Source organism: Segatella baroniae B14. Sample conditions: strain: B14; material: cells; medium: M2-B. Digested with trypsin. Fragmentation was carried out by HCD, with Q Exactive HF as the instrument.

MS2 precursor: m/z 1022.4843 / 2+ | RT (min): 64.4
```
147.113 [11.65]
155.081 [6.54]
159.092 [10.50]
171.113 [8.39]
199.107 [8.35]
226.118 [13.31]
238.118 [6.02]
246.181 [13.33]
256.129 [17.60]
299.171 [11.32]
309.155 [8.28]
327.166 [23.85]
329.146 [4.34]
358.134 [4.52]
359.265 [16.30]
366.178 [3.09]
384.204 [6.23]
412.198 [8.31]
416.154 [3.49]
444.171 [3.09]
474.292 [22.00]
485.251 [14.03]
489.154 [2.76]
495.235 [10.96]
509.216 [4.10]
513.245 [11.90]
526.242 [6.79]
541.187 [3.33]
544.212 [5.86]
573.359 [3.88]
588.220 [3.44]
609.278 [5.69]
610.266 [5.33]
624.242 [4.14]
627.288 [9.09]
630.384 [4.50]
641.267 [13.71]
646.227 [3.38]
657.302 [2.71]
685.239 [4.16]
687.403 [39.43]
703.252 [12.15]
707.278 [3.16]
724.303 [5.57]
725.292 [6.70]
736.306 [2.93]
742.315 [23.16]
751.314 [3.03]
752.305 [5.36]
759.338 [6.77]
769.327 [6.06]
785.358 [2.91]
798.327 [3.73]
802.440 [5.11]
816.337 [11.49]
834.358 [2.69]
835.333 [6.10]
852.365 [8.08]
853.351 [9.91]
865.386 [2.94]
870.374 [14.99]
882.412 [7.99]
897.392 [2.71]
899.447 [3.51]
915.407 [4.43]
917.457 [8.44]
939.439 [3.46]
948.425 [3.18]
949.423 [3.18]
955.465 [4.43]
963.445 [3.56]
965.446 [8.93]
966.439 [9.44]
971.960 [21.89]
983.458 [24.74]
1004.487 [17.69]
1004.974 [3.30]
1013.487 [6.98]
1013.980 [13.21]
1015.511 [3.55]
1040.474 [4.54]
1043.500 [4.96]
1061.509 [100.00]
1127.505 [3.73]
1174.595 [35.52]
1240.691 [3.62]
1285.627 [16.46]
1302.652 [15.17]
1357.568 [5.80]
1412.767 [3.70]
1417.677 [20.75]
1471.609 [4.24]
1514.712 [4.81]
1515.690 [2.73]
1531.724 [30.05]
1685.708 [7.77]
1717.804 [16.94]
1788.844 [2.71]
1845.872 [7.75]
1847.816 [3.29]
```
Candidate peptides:
#1 TPGAWNDQIGSS(fo)DGGVDLVK	high
Mods: formylation on S12
Precursor mass error: -0.2 ppm
Share of listed intensity explained: 83%
Backbone bonds with an ion: 18 of 19
Protein match: Outer membrane protein (PBR_0330, D8DXY1)
Residues: 233-252
Taxon: Segatella baroniae
Observed mass: 2042.954 Da
Order not shown by the fragments: S12-D13
Annotation:
  147.11 y1
  246.18 y2
  359.27 y3
  474.29 y4
  573.36 y5
  630.38 y6
  687.40 y7
  917.46 y9
  1004.49 y10
  1061.51 y11
  1174.60 y12
  1302.65 y13
  1417.68 y14
  1531.72 y15
  1717.80 y16
  1788.84 y17
  1845.87 y18
  971.96 y19++
  199.11 b2
  256.13 b3
  327.17 b4
  513.25 b5
  627.29 b6
  742.32 b7
  870.37 b8
  983.46 b9
  1040.47 b10
  1127.51 b11
  1357.57 b13
  1471.61 b15
  1685.71 b17
  899.45 y9-H2O
  1043.50 y11-H2O
  1285.63 y13-NH3
  963.45 y19-NH3++
  238.12 b3-H2O
  309.16 b4-H2O
  495.24 b5-H2O
  609.28 b6-H2O
  610.27 b6-NH3
  724.30 b7-H2O
  725.29 b7-NH3
  852.37 b8-H2O
  853.35 b8-NH3
  965.45 b9-H2O
  966.44 b9-NH3
  171.11 a2
  299.17 a4
  485.25 a5
  955.47 a9
  1013.49 precursor-H2O++
  155.08 internal PG
  226.12 internal PGA
  329.15 internal DGGV
  358.13 internal NDQ
  412.20 internal PGAW
  416.15 internal WND
  526.24 internal PGAWN
  544.21 internal WNDQ
  641.27 internal PGAWND
  159.09 imm W
  1013.98 precursor-H2O++ iso1